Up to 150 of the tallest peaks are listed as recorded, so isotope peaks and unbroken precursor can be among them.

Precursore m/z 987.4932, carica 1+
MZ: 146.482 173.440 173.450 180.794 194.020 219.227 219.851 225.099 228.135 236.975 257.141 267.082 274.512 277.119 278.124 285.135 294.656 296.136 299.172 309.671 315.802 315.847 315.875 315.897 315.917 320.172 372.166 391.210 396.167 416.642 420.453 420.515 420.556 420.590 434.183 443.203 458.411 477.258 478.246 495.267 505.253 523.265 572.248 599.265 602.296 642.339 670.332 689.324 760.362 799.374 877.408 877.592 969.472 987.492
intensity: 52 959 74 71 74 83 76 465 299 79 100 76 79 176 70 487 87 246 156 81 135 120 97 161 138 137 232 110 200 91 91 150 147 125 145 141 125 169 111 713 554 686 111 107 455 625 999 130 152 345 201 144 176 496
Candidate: VQASHFEGL
Conf.: 0.99
Modifications: none; Formula: C44H66N12O14; Calculated monoisotopic mass: 986.4821 Da; Precursor error: +3.8 ppm; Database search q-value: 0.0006; From protein: E3 ubiquitin-protein ligase MARCHF6 (MARCHF6, O60337); Organism: Homo sapiens
Peak labels: 228.135 [b2+], 278.124 [internal ASH-H2O], 296.136 [internal ASH], 299.172 [b3+], 372.166 [internal SHF], 443.203 [internal ASHF], 495.267 [a5+], 505.253 [b5-H2O+], 523.265 [b5+], 602.296 [y5+], 642.339 [a6+], 670.332 [b6+], 689.324 [y6+], 760.362 [y7+], 799.374 [b7+], 969.472 [precursor-H2O+], 987.492 [precursor+]

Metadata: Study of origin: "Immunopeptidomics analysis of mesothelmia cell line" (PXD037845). Sample from Homo sapiens. The peptides went into the measurement without being digested by a protease. Acquisition instrument: Orbitrap Fusion.